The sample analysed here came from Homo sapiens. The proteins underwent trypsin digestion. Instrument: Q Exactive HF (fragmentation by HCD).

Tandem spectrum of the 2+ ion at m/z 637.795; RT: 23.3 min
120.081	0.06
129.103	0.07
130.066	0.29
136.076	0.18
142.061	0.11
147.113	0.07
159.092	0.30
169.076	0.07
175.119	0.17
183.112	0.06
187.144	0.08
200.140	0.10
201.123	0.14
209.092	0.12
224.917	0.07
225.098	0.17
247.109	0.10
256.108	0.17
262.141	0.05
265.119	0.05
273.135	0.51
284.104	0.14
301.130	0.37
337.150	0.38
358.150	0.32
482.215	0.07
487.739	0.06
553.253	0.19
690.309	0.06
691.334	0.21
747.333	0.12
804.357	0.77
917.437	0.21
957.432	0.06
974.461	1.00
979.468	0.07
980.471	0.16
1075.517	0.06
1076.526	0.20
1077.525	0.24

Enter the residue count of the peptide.
Residue count: 11.

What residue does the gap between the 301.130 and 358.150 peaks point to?
The residue matching the gap of 57.020 is glycine (G), residue mass 57.021.

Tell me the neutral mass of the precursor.
Take the m/z, subtract 1.00728, multiply what remains by 2, and you get 1273.575 Da.

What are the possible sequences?
NWGLGGHAFC(cam)R
Conf.: secure

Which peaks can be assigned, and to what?
175.119 (y1); 482.215 (y3); 553.253 (y4); 690.309 (y5); 747.333 (y6); 804.357 (y7); 917.437 (y8); 974.461 (y9); 487.739 (y9^2+); 301.130 (b2); 358.150 (b3); 337.150 (y5-NH3^2+); 957.432 (y9-NH3); 284.104 (b2-NH3); 273.135 (a2); 120.081 (imm F); 159.092 (imm W)